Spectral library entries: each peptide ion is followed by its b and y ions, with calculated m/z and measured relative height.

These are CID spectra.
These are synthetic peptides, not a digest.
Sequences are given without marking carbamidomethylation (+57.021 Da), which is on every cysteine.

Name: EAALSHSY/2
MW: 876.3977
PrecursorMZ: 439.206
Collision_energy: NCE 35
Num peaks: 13
182.081 110 y1
201.087 40 b2
269.113 30 y2
272.124 20 b3
303.648 30 y5(2+)
339.166 440 y6(2+)
348.669 230 b7(2+)
385.208 30 b4
406.172 90 y3
493.204 999 y4
606.288 150 y5
677.325 110 y6
696.331 50 b7

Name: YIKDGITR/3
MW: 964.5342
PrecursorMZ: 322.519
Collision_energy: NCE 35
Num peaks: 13
138.587 20 y2(2+)
175.119 20 y1
195.129 20 y3(2+)
260.642 30 b4(2+)
276.167 649 y2
277.155 200 b2
289.153 30 b5(2+)
345.201 999 y6(2+)
389.251 20 y3
401.743 549 y7(2+)
446.272 30 y4
561.299 90 y5
577.298 30 b5

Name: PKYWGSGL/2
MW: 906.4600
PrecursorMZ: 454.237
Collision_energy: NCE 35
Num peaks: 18
132.102 163 y1
189.123 720 y2
226.155 674 b2
276.155 186 y3
288.152 46 b4(2+)
316.663 163 b5(2+)
333.177 465 y4
360.179 116 b6(2+)
388.690 697 b7(2+)
389.218 976 b3
405.711 46 y7(2+)
519.256 627 y5
575.298 999 b4
632.319 325 b5
682.320 883 y6
719.351 743 b6
776.373 488 b7
810.414 558 y7

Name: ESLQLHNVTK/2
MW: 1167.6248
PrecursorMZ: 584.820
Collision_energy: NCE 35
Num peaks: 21
217.082 37 b2
248.160 275 y2
299.669 25 y5(2+)
330.166 37 b3
347.229 162 y3
411.709 212 b7(2+)
420.240 112 y7(2+)
458.225 100 b4
461.272 674 y4
476.782 762 y8(2+)
511.767 137 b9(2+)
520.298 749 y9(2+)
571.309 112 b5
598.331 999 y5
708.367 350 b6
711.415 974 y6
822.410 212 b7
839.473 537 y7
921.479 325 b8
952.557 87 y8
1022.527 325 b9

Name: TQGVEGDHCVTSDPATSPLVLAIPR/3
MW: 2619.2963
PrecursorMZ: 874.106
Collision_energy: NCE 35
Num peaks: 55
272.172 180 y2
385.256 190 y3
386.203 50 b4
391.268 10 y7(2+)
439.795 250 y8(2+)
456.293 230 y4
483.311 50 y9(2+)
492.696 20 b9(2+)
515.246 30 b5
533.835 20 y10(2+)
542.230 50 b10(2+)
569.377 430 y5
572.267 30 b6
592.754 50 b11(2+)
617.880 909 y12(2+)
636.270 50 b12(2+)
668.445 160 y6
675.393 110 y13(2+)
687.294 90 b7
693.783 739 b13(2+)
718.909 100 y14(2+)
742.310 80 b14(2+)
769.433 230 y15(2+)
777.828 529 b15(2+)
781.529 190 y7
824.353 110 b8
828.352 669 b16(2+)
878.582 999 y8
920.394 70 b18(2+)
965.614 629 y9
967.512 180 y18(2+)
976.936 70 b19(2+)
984.384 30 b9
1025.025 20 y19(2+)
1026.471 430 b20(2+)
1053.536 150 y20(2+)
1066.662 470 y10
1083.452 390 b10
1118.057 90 y21(2+)
1118.531 649 b22(2+)
1137.699 80 y11
1167.592 40 y22(2+)
1175.073 709 b23(2+)
1184.500 130 b11
1196.102 110 y23(2+)
1234.752 430 y12
1260.132 40 y24(2+)
1271.532 80 b12
1349.779 40 y13
1386.559 649 b13
1436.811 40 y14
1537.858 30 y15
1554.649 30 b15
1655.697 20 b16
1742.729 20 b17

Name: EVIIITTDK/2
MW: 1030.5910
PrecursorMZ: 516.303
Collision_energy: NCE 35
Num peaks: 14
229.118 60 b2
262.140 10 y2
342.202 40 b3
345.705 10 y6(2+)
363.187 70 y3
402.247 110 y7(2+)
455.286 40 b4
464.235 849 y4
568.370 30 b5
577.319 999 y5
669.418 10 b6
690.403 370 y6
803.487 210 y7
885.493 20 b8